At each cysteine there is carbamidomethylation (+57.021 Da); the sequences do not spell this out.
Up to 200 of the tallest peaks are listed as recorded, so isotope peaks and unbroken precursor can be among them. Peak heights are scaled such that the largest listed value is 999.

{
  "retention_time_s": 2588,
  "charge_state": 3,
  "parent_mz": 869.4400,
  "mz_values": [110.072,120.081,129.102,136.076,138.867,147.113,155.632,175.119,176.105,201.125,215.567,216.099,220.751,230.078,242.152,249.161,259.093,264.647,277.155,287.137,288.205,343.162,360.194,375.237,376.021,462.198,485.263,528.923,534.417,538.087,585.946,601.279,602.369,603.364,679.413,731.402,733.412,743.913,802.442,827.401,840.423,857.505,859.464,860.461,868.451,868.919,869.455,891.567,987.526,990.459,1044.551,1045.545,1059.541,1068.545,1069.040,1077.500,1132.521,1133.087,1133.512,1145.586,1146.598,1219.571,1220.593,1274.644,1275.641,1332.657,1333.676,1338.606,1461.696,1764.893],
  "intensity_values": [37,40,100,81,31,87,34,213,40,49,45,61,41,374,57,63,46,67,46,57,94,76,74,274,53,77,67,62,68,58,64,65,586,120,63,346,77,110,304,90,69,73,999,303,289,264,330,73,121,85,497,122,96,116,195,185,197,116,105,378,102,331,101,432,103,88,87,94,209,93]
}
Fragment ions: 859.464 y9 | 602.369 y6 | 1044.551 y11 | 1274.644 y13 | 1145.586 y12 | 731.402 y7 | 1219.571 b11 | 802.442 y8 | 860.461 y9 13C | 375.237 y3 | 175.119 y1 | 1461.696 b13 | 1045.545 y11 13C | 987.526 y10 | 1275.641 y13 13C | 1146.598 y12 13C | 288.205 y2 | 1332.657 b12 | 485.263 y10-H2O++ | 287.137 int. TGQ | 201.125 int. LS
Proposed sequence: GERSEAKRSSMIETGQGAEGGLSLR, 99%
Precursor mass error: +4.0 ppm
Matched intensity: 54%
Cleavages seen: 12 of 24
Taxon: Homo sapiens
Measured neutral mass: 2605.298 Da
Order not fixed by the main ion series: G1-M11, G20-L22

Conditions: Source organism: Homo sapiens. Method used for fragmentation: HCD.